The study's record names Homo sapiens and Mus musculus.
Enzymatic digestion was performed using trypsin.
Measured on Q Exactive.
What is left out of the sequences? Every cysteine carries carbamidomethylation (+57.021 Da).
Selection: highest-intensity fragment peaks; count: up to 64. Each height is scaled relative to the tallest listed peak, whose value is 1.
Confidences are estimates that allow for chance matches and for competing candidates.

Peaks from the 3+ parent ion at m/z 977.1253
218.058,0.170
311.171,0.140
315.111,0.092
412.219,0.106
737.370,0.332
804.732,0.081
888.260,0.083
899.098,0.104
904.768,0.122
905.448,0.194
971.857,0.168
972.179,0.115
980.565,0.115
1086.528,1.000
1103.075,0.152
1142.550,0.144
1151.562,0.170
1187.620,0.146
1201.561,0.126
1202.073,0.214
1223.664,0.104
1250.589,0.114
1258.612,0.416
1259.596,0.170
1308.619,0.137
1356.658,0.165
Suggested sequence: GCPVNTEPSGPTCEKKTYSVPAHQER
Conf.: 60%
Also possible: other 40%
Precursor neutral mass: 2928.354 Da
Peak identities:
m/z 218.058: b2
m/z 311.171: internal PVN
m/z 315.111: b3
m/z 412.219: internal PVNT
m/z 737.370: y6
m/z 904.768: y24+++
m/z 905.448: y8-H2O
m/z 1086.528: y9
m/z 1142.550: y20-NH3++
m/z 1201.561: y21++
m/z 1202.073: y21++ M+1
m/z 1258.612: y22++
m/z 1356.658: y24++